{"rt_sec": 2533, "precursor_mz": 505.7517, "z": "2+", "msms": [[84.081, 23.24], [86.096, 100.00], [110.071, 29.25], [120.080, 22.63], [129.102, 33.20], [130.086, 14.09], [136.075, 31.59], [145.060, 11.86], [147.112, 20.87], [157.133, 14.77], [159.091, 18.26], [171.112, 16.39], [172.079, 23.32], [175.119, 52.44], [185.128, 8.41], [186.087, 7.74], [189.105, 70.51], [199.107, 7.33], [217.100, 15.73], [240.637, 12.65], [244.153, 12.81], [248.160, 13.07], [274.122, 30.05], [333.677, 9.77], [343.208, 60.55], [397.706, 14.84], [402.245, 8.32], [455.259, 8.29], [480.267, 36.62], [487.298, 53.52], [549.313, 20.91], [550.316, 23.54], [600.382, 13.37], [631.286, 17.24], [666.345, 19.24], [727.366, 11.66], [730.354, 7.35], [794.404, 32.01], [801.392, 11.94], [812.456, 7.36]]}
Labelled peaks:
* 175.119 = y_1 +R
* 343.208 = y_3 +PA
* 480.267 = y_4 +H
* 240.637 = y_4^2+
* 666.345 = y_5 +W
* 333.677 = y_5^2+
* 794.404 = y_7 +GA
* 397.706 = y_7^2+
* 217.100 = b_2 +CI
* 274.122 = b_3 +G
* 189.105 = a_2
* 171.112 = int. IG
* 86.096 = imm. L/I
* 110.071 = imm. H
* 159.091 = imm. W
Ranking:
- CIGAWHPAR 99%
Calculated mass: 1009.4916 Da; Bond coverage: 6 of 8; Observed mass: 1009.489 Da; Specificity: one end was not made by the enzyme; Residues whose order the peaks leave open: C1-I2, P7-A8

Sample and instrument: enzyme=trypsin. Mass spectrometer Orbitrap Fusion Lumos, fragmentation HCD.